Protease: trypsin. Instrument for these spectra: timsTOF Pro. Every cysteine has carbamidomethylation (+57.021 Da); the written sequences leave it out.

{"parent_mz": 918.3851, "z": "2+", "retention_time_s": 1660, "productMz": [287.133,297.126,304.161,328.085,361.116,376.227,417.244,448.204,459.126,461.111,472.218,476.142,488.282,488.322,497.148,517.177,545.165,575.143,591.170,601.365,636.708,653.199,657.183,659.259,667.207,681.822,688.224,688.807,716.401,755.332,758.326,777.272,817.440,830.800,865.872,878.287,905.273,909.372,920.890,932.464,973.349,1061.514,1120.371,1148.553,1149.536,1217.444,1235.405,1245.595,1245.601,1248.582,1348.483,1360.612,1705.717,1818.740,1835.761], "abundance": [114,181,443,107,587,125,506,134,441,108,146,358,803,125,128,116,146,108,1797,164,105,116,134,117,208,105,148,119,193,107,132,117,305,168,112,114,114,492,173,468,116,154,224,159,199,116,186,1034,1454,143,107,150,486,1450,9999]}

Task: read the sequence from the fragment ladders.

In neutral form, the 2+ precursor at m/z 918.3851 has a mass of 1834.756 Da.

The y-ion series, read from the C-terminus, with a start of 19.018 (water plus a proton):
y2 304.161: +285.143 = a gap that fits E + R, or V + W (order open)
y3 417.244: +113.083 = L/I
y4 488.282: +71.038 = A
y5 601.365: +113.083 = L/I
y7 817.440: +216.075 = a gap that fits D + T, or E + S (order open)
y8 932.464: +115.024 = D
y9 1061.514: +129.050 = E
y11 1245.595: +184.081 = a gap that fits P + S (order open)
y12 1360.612: +115.017 = D
From the final y ion to the whole peptide (MH+): 475.15 = an unread stretch

b series, N-terminal end first, starting from the mass of a proton (1.007):
b 361.116: +360.109 = an unread stretch
b 476.142: +115.026 = D
b 591.170: +115.028 = D
b 688.224: +97.054 = P
b 1120.371: +432.147 = an unread stretch
b 1235.405: +115.034 = D
b 1348.483: +113.078 = L/I

From b 688.224, y 1061.514 and the neutral mass: 87.03 = S
From b 1120.371, y 817.440 and the neutral mass: 101.04 = T

Sequence with mass gaps: [360.109]DDPSEDTDLAL[285.143]. Each L may be isoleucine.

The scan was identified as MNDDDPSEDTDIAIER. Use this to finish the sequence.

MND accounts for the 360.109 gap (calc. 360.110).
ER accounts for the 285.143 gap (calc. 285.144).
Its calculated mass is 1834.753 Da, and the precursor gives 1834.756.

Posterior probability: 99%
Peak assignments: {"287.13": "y2-NH3", "304.16": "y2", "361.12": "b3", "417.24": "y3", "476.14": "b4", "488.28": "y4", "591.17": "b5", "601.37": "y5", "688.22": "b6", "817.44": "y7", "909.37": "p-H2O 2+", "932.46": "y8", "1061.51": "y9", "1120.37": "b10", "1235.41": "b11", "1245.60": "y11", "1348.48": "b12", "1360.61": "y12", "1835.76": "p"}